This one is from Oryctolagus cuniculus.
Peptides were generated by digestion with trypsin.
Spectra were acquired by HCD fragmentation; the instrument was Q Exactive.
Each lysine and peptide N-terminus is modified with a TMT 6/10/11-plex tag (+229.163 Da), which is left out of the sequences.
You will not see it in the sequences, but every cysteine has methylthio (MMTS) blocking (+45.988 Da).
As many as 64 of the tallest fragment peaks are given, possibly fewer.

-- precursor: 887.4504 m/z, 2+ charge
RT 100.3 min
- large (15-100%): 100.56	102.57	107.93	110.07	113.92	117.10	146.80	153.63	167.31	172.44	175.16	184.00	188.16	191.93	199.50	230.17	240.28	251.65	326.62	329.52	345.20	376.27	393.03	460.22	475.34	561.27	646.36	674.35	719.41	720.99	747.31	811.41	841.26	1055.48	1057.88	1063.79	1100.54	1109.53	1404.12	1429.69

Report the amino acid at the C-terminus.
Lysine, symbol K.

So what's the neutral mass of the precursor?
1772.886 Da, from (m/z − 1.00728) × 2.

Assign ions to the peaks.
110.07 [H immonium], 230.17 [cleaved tag], 345.20 [b1], 376.27 [y1], 460.22 [b2], 475.34 [y2], 561.27 [b3], 646.36 [a4], 674.35 [b4], 719.41 [y4], 811.41 [b5], 1055.48 [b7], 1100.54 [y7], 1429.69 [y10]

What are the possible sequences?
DDTIHEDEDVK (99%)

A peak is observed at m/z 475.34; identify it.
Peak at m/z 475.34, assigned y2: the last 2 residues (VK), charge 1+.